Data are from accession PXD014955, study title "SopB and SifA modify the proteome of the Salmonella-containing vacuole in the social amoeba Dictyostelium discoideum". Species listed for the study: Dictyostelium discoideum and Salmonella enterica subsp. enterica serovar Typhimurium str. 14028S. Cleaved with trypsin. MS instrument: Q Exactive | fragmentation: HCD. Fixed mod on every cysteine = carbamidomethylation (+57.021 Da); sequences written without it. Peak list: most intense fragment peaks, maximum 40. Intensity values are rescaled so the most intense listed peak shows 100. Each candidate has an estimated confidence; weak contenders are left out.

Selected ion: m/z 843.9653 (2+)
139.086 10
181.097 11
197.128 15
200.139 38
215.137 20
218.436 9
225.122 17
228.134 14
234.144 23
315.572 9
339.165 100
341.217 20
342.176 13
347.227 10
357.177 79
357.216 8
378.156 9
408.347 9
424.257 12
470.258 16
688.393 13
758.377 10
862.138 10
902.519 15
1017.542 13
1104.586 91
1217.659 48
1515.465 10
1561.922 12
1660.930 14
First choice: ELNLLSDTINNLISK - 0.99
Modified residues: none; Theoretical neutral mass: 1685.9200 Da; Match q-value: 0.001; Protein: Poly [ADP-ribose] polymerase (DDB_G0286613, Q54LJ4); Observed mass: 1685.916 Da; Order not shown by the fragments: E1-N3, T8-I9, N10-L12, S14-K15
Fragment ions: 200.139 int LN-CO, 215.137 a2, 225.122 b2-H2O, 228.134 int LN, 234.144 y2, 339.165 b3-H2O, 341.217 int LNL, 342.176 int INN, 347.227 y3, 357.177 b3, 470.258 b4, 688.393 y6, 902.519 y8, 1017.542 y9, 1104.586 y10, 1217.659 y11